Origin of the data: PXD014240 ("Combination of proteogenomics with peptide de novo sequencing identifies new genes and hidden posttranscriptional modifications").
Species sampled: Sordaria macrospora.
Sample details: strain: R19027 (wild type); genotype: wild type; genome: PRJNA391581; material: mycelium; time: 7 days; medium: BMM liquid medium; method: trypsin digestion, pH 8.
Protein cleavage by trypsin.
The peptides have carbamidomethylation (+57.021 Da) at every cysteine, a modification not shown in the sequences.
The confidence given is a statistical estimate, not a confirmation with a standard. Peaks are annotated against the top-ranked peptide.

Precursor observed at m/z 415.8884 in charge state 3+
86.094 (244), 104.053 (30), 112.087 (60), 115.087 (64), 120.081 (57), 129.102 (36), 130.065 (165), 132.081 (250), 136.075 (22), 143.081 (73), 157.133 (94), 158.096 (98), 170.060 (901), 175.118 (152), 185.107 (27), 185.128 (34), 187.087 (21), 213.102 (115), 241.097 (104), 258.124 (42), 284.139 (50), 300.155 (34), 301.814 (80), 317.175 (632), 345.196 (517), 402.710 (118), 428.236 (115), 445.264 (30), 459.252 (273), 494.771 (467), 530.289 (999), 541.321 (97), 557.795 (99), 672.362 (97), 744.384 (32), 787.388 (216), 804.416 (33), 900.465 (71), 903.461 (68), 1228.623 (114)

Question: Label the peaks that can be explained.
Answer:
175.118: y1 +R
445.264: y3 +NR
345.196: y5 2+ +MI
804.416: y6 +D
402.710: y6 2+
459.252: y7 2+ +L
494.771: y8 2+ +A
530.289: y9 2+ +A
258.124: b2 +WA
428.236: y3-NH3
541.321: y4-NH3
672.362: y5-NH3
787.388: y6-NH3
900.465: y7-NH3
115.087: AA-CO internal
143.081: AA internal
157.133: AL-CO internal
185.128: AL internal
300.155: ALD internal
86.094: Imm-L/I
104.053: Imm-M
112.087: Imm-R-NH3

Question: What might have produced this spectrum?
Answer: WAALDMINRR
P(correct): 0.99
Runners-up: n/a

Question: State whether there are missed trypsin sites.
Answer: It contains 1, located after R9.